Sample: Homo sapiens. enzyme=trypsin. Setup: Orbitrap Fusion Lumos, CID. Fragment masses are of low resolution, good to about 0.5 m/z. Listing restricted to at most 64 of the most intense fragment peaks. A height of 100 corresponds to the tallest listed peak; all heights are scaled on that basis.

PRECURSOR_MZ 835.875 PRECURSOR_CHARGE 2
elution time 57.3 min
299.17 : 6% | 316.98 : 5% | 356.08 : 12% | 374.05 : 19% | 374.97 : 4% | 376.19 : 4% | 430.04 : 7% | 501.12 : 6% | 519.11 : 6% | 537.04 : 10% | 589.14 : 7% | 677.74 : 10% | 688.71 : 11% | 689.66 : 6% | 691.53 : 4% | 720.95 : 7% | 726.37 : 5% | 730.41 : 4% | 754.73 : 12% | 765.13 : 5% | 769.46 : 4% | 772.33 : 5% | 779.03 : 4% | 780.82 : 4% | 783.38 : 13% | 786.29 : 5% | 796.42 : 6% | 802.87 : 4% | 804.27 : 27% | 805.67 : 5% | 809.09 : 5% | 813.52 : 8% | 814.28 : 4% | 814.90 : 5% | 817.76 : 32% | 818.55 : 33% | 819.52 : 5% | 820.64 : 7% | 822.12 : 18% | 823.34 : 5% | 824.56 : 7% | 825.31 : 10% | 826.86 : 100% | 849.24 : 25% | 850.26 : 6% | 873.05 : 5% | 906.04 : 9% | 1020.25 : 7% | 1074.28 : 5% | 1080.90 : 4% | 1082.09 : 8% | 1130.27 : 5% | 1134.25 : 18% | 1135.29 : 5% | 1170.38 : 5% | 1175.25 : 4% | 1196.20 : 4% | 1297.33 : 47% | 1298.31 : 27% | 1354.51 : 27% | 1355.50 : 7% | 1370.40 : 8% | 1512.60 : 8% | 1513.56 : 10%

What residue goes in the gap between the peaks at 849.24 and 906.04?
Observed difference: 56.80. Matching residue: glycine (G). Residue mass: 57.02.

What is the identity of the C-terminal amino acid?
Serine [S].

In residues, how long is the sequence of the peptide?
Number of residues: 16.

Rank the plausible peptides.
[+229.1629]-NMGGPYGGGNYGPGGS
P(correct): 99%

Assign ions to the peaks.
316.98	y4
374.05	y5
537.04	y6
765.13	y9
822.12	y10
1082.09	y12
1196.20	y14
589.14	b4
849.24	b6
906.04	b7
1020.25	b9
1134.25	b10
1297.33	b11
1354.51	b12
356.08	y5-H2O
519.11	y6-H2O
804.27	y10-H2O
826.86	p-H2O 2+
374.97	y5 M+1
850.26	b6 M+1
1135.29	b10 M+1
1298.31	b11 M+1
1355.50	b12 M+1

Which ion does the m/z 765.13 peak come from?
Ion: y9. m/z: 765.13. Corresponds to the last 9 residues (GGNYGPGGS), charge 1+.

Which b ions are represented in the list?
b4, b6, b7, b9, b10, b11 and b12.